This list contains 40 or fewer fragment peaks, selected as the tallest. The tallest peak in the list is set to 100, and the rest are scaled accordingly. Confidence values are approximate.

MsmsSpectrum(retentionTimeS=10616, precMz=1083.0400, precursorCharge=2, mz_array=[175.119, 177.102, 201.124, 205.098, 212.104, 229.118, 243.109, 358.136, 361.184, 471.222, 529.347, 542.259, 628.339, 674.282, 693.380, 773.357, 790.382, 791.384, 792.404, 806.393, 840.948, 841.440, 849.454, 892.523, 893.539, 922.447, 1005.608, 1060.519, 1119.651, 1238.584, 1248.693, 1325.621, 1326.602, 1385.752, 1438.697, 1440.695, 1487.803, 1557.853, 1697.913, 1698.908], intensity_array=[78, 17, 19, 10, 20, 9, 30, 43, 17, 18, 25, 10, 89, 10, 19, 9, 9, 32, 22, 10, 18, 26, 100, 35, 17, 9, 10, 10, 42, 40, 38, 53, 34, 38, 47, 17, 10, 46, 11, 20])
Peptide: GFFDPNTHENLTYVQLLR isolated at M+1
Estimated confidence: 75%
Competing matches: GFFDPN[Deamidated]THENLTYVQLLR (15%)
Either deamidation, or the instrument picked a heavier isotope.
Source protein: Epiplakin (EPPK1, P58107)
Peak identities, taking the likeliest candidate: y14^2 849.454, y1 175.119, y9 1119.651, y11 1385.752, y10 1248.693, y7 892.523, y4 529.347, y13-NH3^2 792.404, y14 13C 1698.908, int PN 212.104, y11^2 693.380, y14-NH3^2 840.948, a2 177.102, y14 1697.913, y8 1005.608, b2 205.098

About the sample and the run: Material from Homo sapiens was analysed. Recorded for this sample: material: colon mucosa biopsy (sigmoid); clinical group: healthy control; method: nanoLC C18, Q Exactive Plus, positive DDA, label-free. Digest: trypsin. Fragmentation mode: HCD.